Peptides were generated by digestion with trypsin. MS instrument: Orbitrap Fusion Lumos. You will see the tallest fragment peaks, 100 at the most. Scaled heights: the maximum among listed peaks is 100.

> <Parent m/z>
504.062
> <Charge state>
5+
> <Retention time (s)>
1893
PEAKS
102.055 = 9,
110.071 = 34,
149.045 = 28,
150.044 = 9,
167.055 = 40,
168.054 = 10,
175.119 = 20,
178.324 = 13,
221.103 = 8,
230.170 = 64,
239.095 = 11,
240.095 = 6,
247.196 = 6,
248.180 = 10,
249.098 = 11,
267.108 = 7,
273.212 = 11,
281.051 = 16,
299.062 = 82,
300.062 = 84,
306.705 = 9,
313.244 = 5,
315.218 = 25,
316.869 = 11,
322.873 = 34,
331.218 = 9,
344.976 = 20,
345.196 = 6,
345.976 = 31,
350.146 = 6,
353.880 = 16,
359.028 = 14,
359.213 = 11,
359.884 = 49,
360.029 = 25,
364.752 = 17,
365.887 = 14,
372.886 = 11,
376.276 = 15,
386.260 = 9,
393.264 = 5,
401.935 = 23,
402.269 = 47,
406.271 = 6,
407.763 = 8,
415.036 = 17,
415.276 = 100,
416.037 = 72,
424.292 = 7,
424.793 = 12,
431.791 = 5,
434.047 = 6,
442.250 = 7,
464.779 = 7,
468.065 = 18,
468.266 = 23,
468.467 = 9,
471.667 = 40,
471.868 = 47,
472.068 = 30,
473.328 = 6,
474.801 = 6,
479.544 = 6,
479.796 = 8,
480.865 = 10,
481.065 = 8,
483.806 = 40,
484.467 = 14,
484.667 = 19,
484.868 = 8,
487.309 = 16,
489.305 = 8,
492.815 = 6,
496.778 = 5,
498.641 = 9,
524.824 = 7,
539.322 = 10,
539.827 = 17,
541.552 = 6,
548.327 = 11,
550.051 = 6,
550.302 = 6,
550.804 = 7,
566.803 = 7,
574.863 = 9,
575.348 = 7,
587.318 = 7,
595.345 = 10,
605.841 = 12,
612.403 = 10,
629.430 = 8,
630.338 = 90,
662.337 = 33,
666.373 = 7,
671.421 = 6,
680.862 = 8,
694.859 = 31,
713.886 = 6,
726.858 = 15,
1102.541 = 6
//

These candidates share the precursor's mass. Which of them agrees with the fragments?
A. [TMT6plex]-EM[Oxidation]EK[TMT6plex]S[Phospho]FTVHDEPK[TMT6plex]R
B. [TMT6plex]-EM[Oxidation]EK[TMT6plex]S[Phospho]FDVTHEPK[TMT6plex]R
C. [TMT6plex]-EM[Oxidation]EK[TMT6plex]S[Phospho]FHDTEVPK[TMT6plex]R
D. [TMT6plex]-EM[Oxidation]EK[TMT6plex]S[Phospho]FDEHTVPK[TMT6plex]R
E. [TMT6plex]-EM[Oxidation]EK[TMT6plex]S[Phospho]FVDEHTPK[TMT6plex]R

[TMT6plex]-EM[Oxidation]EK[TMT6plex]S[Phospho]FDEHTVPK[TMT6plex]R (D). Matched b and y ions per candidate: 6 for A, 8 for B, 8 for C, 12 for D and 6 for E.

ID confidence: 99%
Labelled peaks:
| m/z | ion |
|---|---|
| 102.055 | immonium E |
| 110.071 | immonium H |
| 175.119 | y1 |
| 230.170 | whole tag |
| 306.705 | y3-NH3^2 |
| 315.218 | y3^2 |
| 322.873 | y6^3 |
| 331.218 | a1 |
| 359.213 | b1 |
| 364.752 | y4^2 |
| 365.887 | y7^3 |
| 406.271 | y5-H2O^2 |
| 415.276 | y5^2 |
| 442.250 | b2-CH4SO |
| 474.801 | y6-H2O^2 |
| 483.806 | y6^2 |
| 484.467 | precursor-H3PO4^5 |
| 484.667 | precursor-H3PO4^5 iso1 |
| 484.868 | precursor-H3PO4^5 iso2 |
| 496.778 | b4^2 |
| 539.322 | y7-H2O^2 |
| 548.327 | y7^2 |
| 605.841 | y8^2 |
| 612.403 | y3-NH3 |
| 629.430 | y3 |
| 662.337 | b7-H3PO4^2 |
| 713.886 | y10-H3PO4^2 |
| 726.858 | b8-H3PO4^2 |